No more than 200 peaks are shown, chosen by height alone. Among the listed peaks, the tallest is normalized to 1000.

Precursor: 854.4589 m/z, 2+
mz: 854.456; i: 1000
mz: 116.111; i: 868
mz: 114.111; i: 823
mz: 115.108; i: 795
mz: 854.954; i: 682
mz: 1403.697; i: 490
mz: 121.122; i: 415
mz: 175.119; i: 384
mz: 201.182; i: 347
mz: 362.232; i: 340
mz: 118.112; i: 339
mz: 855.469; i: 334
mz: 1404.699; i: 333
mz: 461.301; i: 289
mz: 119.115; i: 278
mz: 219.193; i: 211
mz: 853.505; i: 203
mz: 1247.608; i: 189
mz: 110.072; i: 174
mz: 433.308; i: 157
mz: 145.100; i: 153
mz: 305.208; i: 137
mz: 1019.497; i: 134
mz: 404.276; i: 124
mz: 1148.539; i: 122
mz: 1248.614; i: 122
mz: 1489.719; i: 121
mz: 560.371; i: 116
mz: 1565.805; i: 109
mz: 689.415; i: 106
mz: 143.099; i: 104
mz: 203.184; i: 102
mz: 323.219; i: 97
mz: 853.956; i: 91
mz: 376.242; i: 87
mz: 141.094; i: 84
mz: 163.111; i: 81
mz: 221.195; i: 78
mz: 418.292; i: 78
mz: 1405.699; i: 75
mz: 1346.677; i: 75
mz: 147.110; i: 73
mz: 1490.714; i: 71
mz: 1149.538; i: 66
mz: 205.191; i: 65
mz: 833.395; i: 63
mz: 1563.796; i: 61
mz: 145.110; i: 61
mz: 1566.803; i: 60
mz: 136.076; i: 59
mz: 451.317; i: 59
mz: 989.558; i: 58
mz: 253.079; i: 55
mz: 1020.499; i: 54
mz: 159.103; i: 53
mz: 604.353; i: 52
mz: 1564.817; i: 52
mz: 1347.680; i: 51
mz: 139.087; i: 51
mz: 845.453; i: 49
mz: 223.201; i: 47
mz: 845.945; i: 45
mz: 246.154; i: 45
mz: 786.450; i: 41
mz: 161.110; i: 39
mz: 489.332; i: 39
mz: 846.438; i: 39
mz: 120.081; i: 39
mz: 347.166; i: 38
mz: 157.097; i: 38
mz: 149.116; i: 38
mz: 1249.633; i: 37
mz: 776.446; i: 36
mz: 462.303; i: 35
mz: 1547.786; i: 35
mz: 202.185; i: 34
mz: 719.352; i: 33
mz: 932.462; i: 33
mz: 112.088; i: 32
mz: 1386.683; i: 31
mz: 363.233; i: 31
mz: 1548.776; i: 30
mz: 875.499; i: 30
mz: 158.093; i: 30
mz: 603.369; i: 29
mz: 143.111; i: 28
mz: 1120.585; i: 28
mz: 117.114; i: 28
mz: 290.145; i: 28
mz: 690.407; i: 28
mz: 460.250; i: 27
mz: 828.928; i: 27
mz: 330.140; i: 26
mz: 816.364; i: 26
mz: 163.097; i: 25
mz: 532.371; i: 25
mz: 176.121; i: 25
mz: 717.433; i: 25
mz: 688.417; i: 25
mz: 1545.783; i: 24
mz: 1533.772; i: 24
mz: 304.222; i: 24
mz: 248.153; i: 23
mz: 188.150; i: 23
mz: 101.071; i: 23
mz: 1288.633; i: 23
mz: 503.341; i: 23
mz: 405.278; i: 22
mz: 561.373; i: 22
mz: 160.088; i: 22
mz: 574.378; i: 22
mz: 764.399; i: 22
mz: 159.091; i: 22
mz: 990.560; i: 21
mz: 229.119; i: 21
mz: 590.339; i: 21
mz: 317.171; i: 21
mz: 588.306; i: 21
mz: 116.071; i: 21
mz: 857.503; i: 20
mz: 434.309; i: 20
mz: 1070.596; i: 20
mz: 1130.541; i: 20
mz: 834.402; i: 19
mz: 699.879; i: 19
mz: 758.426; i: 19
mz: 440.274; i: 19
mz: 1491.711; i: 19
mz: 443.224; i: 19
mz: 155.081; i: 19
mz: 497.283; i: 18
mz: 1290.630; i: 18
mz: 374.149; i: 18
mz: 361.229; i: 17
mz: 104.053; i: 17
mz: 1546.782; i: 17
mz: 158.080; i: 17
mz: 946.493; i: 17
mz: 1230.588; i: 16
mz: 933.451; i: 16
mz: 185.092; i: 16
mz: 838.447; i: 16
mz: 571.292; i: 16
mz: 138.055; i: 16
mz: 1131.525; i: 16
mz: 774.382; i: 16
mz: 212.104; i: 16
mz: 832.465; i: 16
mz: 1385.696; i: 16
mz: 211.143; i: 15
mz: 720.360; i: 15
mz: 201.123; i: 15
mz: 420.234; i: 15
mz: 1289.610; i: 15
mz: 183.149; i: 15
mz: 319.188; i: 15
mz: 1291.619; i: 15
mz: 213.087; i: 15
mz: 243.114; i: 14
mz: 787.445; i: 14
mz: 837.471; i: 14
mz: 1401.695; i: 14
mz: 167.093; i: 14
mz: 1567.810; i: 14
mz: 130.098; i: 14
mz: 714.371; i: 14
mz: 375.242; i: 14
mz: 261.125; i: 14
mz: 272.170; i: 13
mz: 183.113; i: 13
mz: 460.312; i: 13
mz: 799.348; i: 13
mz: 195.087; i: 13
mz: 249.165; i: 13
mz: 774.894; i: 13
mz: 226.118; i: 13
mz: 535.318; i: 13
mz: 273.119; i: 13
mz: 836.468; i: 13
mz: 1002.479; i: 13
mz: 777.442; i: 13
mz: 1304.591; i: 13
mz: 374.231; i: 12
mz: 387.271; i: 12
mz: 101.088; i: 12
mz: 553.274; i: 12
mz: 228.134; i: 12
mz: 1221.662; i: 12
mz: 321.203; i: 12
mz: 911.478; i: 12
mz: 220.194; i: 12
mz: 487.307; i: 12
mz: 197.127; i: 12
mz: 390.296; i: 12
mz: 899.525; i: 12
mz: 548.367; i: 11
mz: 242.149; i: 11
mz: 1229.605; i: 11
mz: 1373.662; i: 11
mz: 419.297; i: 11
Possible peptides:
1. (itraq8)-GVVESVNMQLGDR 99%
Modifications: an iTRAQ 8-plex tag on the N-terminus
Molecular formula: C64[13C]7H122N21[15N]O24S
Calculated monoisotopic mass: 1706.8928 Da
Backbone bonds with an ion: 12 of 12
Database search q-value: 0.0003
Protein match: Homer protein-like protein 1 (C7M84_021705, A0A3R7MLL4)
Organism: Penaeus vannamei
Order not fixed by the main ion series: none
Explained peaks:
101.071: Q immonium
104.053: M immonium
112.088: R-NH3 immonium
114.111: tag reporter
115.108: tag reporter
116.111: tag reporter
117.114: tag reporter
118.112: tag reporter
119.115: tag reporter
121.122: tag reporter
158.093: y1-NH3
175.119: y1
176.121: y1 iso1
273.119: y2-NH3
290.145: y2
330.140: y3-NH3
347.166: y3
362.232: b1
363.233: b1 iso1
374.149: int NMQ
433.308: a2
434.309: a2 iso1
443.224: y4-NH3
460.250: y4
461.301: b2
462.303: b2 iso1
532.371: a3
560.371: b3
561.373: b3 iso1
571.292: y5-NH3
588.306: y5
689.415: b4
719.352: y6
720.360: y6 iso1
758.426: b5-H2O
776.446: b5
816.364: y7-NH3
833.395: y7
834.402: y7 iso1
845.453: p-H2O++
854.456: p++
854.954: p++ iso1
857.503: b6-H2O
932.462: y8
989.558: b7
990.560: b7 iso1
1002.479: y9-NH3
1019.497: y9
1020.499: y9 iso1
1120.585: b8
1130.541: y10-H2O
1131.525: y10-NH3
1148.539: y10
1149.538: y10 iso1
1229.605: y11-H2O
1230.588: y11-NH3
1247.608: y11
1248.614: y11 iso1
1346.677: y12
1347.680: y12 iso1
1533.772: b12

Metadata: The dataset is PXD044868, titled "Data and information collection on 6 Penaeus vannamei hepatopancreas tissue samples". Sample source (organism): Penaeus vannamei. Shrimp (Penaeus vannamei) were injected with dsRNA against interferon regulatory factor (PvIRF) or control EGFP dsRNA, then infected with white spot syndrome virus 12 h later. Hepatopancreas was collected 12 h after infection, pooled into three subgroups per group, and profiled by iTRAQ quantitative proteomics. Peptides were produced with trypsin as the protease. Measurements were performed with Q Exactive HF as the instrument.